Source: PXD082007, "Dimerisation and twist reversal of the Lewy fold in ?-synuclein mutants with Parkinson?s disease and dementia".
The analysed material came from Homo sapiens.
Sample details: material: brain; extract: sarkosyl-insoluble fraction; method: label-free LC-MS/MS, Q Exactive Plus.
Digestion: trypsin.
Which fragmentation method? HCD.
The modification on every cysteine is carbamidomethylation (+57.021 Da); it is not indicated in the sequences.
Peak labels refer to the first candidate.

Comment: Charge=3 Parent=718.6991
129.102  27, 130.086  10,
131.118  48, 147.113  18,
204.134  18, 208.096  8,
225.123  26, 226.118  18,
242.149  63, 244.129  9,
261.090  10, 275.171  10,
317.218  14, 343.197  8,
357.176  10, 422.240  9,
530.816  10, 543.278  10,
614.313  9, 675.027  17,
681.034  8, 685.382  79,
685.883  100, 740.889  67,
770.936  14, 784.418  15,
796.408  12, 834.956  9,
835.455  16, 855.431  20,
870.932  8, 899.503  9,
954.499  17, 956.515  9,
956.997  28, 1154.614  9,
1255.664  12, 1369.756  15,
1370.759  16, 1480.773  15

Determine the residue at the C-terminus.
Lysine [K].

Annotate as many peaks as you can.
- 129.10: y1-H2O
- 130.09: y1-NH3
- 147.11: y1
- 225.12: b2-NH3
- 242.15: b2
- 317.22: y3
- 343.20: b3
- 740.89: y14++
- 796.41: y15-H2O++
- 855.43: y8
- 870.93: y16++
- 954.50: y9
- 1154.61: y11
- 1255.66: y12
- 1480.77: y14

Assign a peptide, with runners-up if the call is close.
1) LQTAMEPQTTVVHNATDGIK, 99%

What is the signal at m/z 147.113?
Peak m/z 147.113 -> y1: the last residue (K), charge 1+.

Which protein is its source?
Calcium/calmodulin-dependent protein kinase type II subunit gamma (CAMK2G, Q13555), residues 360 to 379.

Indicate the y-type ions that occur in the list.
y1, y3, y8, y9, y11, y12, y14 and y16.